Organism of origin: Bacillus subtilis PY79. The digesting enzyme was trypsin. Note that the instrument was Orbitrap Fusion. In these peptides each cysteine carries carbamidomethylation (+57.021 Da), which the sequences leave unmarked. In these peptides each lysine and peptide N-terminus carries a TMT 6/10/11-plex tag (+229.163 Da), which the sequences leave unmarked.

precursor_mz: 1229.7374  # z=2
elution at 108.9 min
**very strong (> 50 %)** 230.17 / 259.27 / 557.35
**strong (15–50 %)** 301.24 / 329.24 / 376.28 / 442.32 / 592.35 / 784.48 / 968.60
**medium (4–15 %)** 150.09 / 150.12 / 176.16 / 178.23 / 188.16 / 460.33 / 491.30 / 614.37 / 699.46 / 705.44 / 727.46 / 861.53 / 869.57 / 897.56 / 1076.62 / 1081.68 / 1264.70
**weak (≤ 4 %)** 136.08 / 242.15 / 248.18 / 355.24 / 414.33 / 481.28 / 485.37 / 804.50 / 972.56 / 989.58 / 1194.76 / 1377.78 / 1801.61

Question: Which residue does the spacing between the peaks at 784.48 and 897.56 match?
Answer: Between the peaks lies a gap of 113.08, matching leucine or isoleucine (L/I), for which the residue mass is 113.08.

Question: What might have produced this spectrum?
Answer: VLN(deam)GLGIAIISTSQGVLTDK - 0.99

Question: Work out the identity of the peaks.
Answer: 557.35 [b3]; 230.17 [cleaved tag]; 376.28 [y1]; 329.24 [b1]; 442.32 [b2]; 301.24 [a1]; 968.60 [b8]; 784.48 [b6]; 592.35 [y3]; 705.44 [y4]; 897.56 [b7]; 861.53 [y6]; 1264.70 [y10]; 727.46 [b5]; 1081.68 [b9]; 614.37 [b4]; 491.30 [y2]; 699.46 [a5]; 1076.62 [y8]; 869.57 [a7]; 414.33 [a2]; 1377.78 [y11]; 804.50 [y5]; 972.56 [y7-NH3]; 989.58 [y7]; 355.24 [LGIA internal]; 242.15 [GIA internal]

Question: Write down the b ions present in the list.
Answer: b1, b2, b3, b4, b5, b6, b7, b8 and b9.

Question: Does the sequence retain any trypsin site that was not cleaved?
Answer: It has none.

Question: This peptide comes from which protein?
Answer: Small ribosomal subunit protein uS8 (rpsH, P12879), residues 97 to 116.